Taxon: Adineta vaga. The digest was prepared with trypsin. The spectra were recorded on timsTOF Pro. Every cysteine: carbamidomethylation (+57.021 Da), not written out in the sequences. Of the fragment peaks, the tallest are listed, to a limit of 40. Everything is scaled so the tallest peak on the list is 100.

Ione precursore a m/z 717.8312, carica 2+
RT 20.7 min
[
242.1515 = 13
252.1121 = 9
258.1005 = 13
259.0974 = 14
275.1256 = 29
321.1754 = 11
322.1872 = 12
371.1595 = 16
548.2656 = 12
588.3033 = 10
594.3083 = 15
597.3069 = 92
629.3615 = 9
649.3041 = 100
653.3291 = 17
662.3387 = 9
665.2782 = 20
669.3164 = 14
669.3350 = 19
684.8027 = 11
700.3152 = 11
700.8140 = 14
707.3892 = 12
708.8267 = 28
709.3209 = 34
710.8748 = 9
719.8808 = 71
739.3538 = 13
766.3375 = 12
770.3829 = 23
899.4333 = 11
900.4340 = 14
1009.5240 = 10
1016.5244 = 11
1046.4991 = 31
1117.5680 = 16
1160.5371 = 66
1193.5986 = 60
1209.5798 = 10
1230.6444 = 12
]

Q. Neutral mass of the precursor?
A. Mass (neutral) 1433.648 Da, computed as (m/z − 1.00728) × 2.

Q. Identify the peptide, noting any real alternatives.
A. HHNFETPYAYR
Confidence: 99%

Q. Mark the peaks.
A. 649.3041 is y10++, 1160.5371 is y9+, 709.3209 is parent-NH3++, 1046.4991 is y8+, 275.1256 is b2+, 708.8267 is parent-H2O++, 770.3829 is y6+, 665.2782 is b5+, 669.3350 is y5+, 371.1595 is b3-H2O+, 766.3375 is b6+, 899.4333 is y7+

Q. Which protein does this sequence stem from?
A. Ig-like domain-containing protein (EDS130_LOCUS4073, A0A813RV22, Adineta ricciae), residues 26 to 36 (shared; other genes: 9).